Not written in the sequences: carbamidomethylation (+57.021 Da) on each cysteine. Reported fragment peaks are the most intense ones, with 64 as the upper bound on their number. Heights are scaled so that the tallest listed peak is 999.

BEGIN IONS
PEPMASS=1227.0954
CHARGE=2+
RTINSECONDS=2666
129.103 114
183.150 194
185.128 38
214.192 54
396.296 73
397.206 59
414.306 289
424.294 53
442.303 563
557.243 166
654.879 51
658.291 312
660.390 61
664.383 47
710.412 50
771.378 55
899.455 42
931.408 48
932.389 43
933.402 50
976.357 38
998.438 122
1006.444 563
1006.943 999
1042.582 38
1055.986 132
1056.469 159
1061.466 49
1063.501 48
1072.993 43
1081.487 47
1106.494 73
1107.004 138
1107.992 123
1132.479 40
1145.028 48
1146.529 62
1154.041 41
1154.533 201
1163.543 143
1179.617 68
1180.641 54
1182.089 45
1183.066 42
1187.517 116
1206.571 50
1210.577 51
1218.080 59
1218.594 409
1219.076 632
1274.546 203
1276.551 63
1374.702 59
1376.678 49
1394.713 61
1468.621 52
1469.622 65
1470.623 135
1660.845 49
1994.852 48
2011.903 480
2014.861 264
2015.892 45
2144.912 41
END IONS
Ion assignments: 1006.943 = y18^2 13C, 1006.444 = y18^2, 442.303 = b4, 2011.903 = y18, 1218.594 = precursor-NH3^2, 658.291 = y5, 414.306 = a4, 1274.546 = y11, 1154.533 = y21-NH3^2, 557.243 = y4, 1107.004 = y20^2 13C, 1055.986 = y19^2, 1187.517 = y10, 129.103 = y1-H2O, 1106.494 = y20^2, 1179.617 = b11, 1469.622 = y13 13C, 1394.713 = b14, 1218.080 = precursor-H2O^2, 397.206 = y3, 771.378 = y6, 214.192 = a2, 424.294 = b4-H2O, 1468.621 = y13, 710.412 = b7, 1145.028 = b21-H2O^2, 931.408 = y7, 1994.852 = y18-NH3, 1063.501 = b20-H2O^2, 1154.041 = b21^2, 1042.582 = b10
Sequence: KITVPGNFQGHSGAQCITCSYK
P(correct): 0.99
Molecular formula: C105H165N31O33S2
Calculated mass: 2452.1627 Da
Mass error: +5.5 ppm
Matched intensity: 65%
Backbone bonds with an ion: 15 of 21
From protein: FACT complex subunit SSRP1 (SSRP1, Q08945)
Residues: 325-346
Taxon: Homo sapiens

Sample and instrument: The analysed material came from Homo sapiens. Conditions of this sample: extract: whole proteome; method: triplex SILAC (light/medium/heavy), basic reversed-phase fractionation, Q Exactive; silac mix: light DMSO, medium lenalidomide 1 uM, heavy lenalidomide 10 uM; fraction: 11. Proteins were proteolysed with trypsin. Note that fragmentation was by HCD.